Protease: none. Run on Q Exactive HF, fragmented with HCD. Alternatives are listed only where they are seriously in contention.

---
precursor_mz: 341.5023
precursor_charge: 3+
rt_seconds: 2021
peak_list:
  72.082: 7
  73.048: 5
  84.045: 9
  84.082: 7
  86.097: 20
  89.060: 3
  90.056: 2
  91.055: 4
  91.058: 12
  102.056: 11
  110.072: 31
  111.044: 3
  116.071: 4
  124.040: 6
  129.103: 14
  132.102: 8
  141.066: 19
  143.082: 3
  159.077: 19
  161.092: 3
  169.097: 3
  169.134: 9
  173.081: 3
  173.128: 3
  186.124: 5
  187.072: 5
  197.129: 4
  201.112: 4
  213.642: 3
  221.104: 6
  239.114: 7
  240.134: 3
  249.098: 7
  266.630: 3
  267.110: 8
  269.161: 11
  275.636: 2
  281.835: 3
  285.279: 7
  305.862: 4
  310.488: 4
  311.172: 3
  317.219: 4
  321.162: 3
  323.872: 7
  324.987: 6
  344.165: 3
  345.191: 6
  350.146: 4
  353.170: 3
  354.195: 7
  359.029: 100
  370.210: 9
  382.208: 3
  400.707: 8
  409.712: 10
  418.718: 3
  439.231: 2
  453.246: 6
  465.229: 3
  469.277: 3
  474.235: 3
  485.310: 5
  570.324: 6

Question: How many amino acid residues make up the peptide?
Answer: 9 amino acid residues.

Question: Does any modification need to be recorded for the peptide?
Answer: None to report.

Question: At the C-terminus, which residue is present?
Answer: That is leucine or isoleucine (L/I).

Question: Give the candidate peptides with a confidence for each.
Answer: GEEHTVTHL, 99%

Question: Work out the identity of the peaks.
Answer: {"imm(V)": 72.082, "imm(E-H2O)": 84.045, "imm(L/I)": 86.097, "imm(E)": 102.056, "imm(H)": 110.072, "y(1)": 132.102, "a(2)": 159.077, "b(2)": 187.072, "y(2)": 269.161, "y(6)-H2O++": 345.191, "y(6)++": 354.195, "y(3)": 370.210, "y(7)-H2O++": 409.712, "y(7)++": 418.718, "int(HTVT)": 439.231, "y(4)": 469.277, "y(8)-H2O++": 474.235, "y(5)": 570.324}